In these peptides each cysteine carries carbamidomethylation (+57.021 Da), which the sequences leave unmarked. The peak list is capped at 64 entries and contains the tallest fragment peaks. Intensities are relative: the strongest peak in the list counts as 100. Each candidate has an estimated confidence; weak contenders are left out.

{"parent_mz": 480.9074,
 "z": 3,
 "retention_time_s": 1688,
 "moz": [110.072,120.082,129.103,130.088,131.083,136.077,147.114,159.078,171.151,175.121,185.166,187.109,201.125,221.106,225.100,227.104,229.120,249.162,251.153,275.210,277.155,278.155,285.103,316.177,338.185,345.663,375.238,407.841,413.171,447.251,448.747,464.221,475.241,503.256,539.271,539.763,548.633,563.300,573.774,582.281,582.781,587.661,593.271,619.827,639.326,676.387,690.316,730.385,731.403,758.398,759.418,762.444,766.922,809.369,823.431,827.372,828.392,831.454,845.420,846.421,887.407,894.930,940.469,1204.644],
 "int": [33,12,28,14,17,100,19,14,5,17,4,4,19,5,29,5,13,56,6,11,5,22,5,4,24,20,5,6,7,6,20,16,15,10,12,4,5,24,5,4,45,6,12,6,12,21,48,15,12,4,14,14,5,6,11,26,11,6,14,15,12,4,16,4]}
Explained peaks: y1 +K at 147.114 | y2 +M at 278.155 | y4 +GE at 464.221 | y5 +E at 593.271 | y6 +P at 690.316 | y6++ at 345.663 | y7 +H at 827.372 | y8 +L at 940.469 | y9++ +H at 539.271 | y10++ +S at 582.781 | y11++ +L at 639.326 | b2 +YL at 277.155 | b10++ at 582.281 | y1-H2O at 129.103 | y1-NH3 at 130.088 | y7-H2O at 809.369 | y10-H2O++ at 573.774 | a2 at 249.162 | LS internal at 201.125 | SH internal at 225.100 | PE internal at 227.104 | HL internal at 251.153 | LSH internal at 338.185 | PEGE internal at 413.171 | SHLH internal at 475.241 | immonium H at 110.072 | immonium Y at 136.077
Top candidate: YLSHLHPEGEMK
ID confidence: 99%
Protein: Synaptotagmin-16 (SYT16, Q17RD7)
Residues: 455-466
Taxon: Homo sapiens
Neutral mass: 1439.700 Da

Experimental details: Species: Homo sapiens. Dissociation method: HCD.